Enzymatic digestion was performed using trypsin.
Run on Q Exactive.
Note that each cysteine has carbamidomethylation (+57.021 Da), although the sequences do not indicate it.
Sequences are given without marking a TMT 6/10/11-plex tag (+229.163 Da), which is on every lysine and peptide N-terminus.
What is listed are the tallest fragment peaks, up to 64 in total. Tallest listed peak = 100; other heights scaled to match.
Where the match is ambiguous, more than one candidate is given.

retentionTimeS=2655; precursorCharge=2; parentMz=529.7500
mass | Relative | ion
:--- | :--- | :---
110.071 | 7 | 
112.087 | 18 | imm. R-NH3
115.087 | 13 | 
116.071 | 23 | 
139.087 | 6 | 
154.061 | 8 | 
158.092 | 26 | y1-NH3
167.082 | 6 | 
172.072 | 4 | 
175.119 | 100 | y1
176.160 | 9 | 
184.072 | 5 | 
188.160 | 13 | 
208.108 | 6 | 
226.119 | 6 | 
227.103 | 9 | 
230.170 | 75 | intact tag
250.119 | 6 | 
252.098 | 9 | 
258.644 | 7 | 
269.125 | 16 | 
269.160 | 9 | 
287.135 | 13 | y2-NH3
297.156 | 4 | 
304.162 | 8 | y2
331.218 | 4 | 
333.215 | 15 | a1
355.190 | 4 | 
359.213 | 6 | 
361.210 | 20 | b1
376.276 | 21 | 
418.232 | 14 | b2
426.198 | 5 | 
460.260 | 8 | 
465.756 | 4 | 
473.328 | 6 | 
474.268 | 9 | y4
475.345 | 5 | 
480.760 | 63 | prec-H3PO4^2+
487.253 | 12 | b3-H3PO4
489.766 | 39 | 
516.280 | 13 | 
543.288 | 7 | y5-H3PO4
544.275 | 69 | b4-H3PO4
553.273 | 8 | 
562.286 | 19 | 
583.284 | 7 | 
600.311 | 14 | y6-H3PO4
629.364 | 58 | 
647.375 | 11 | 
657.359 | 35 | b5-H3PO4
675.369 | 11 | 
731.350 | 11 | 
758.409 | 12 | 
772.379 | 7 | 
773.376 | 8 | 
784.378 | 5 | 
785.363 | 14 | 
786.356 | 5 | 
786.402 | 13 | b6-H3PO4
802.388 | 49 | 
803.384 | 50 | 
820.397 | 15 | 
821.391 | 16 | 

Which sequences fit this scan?
MGS[Phospho]GIER
Match confidence: 99%
Also possible: none close

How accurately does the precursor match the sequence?
m/z (calc) = 529.7488; error = +2.3 ppm.

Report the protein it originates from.
Heterogeneous nuclear ribonucleoprotein M (HNRNPM, P52272), residues 450 to 456.